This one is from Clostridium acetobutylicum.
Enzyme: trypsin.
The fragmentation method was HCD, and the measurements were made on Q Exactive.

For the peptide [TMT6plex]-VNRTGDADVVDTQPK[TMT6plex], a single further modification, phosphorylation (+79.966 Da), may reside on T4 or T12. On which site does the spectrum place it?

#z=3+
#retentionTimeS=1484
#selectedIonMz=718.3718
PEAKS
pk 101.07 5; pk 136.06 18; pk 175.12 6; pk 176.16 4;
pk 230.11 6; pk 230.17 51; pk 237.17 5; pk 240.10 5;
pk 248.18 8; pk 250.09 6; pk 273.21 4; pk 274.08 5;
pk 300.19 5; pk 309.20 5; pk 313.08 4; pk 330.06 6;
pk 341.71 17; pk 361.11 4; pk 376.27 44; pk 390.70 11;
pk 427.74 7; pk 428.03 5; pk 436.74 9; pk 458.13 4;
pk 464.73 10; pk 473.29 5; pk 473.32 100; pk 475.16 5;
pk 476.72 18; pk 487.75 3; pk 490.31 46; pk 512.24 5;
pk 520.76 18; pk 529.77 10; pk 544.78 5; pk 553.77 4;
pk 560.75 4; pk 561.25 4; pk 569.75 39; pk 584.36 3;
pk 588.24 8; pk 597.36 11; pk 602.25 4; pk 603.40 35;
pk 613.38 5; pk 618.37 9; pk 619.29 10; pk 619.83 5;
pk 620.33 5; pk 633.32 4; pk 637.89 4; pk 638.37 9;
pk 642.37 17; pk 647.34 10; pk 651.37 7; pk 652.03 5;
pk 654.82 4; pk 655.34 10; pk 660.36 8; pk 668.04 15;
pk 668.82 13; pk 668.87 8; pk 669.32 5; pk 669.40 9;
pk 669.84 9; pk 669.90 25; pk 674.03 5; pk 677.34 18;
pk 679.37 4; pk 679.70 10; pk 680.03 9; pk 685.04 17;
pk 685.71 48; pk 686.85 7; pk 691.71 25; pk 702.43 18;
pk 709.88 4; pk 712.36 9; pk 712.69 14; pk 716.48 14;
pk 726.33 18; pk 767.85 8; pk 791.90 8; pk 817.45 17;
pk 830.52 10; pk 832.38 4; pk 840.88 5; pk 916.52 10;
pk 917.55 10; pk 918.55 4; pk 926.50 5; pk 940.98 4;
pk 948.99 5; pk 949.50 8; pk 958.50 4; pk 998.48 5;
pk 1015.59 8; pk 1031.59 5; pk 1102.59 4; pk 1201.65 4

b6++ at 476.72, b8++ at 569.75 and b11++ at 726.33: consistent with T4, not with T12. T4 bears the modification, and the peptide is [TMT6plex]-VNRT[Phospho]GDADVVDTQPK[TMT6plex].

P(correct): 99%
Fragment ions: 101.07 [imm. Q], 230.11 [int TQ], 230.17 [tag ion], 237.17 [y2++], 300.19 [b3++], 341.71 [b4-H3PO4++], 376.27 [y1], 390.70 [b4++], 427.74 [b6-H3PO4++], 473.32 [y2], 476.72 [b6++], 512.24 [b7++], 520.76 [b8-H3PO4++], 560.75 [b8-H2O++], 561.25 [b8-NH3++], 569.75 [b8++], 584.36 [y3-NH3], 619.29 [b9++], 619.83 [b10-H3PO4++], 620.33 [b10-H3PO4++ isotope], 668.82 [b10++], 677.34 [b11-H3PO4++], 685.71 [precursor-H3PO4+++], 702.43 [y4], 712.36 [precursor-H2O+++], 712.69 [precursor-NH3+++], 726.33 [b11++], 767.85 [b12-H2O++], 791.90 [b13-H3PO4++], 817.45 [y5], 832.38 [b13-NH3++], 840.88 [b13++], 916.52 [y6], 1015.59 [y7], 1201.65 [y9]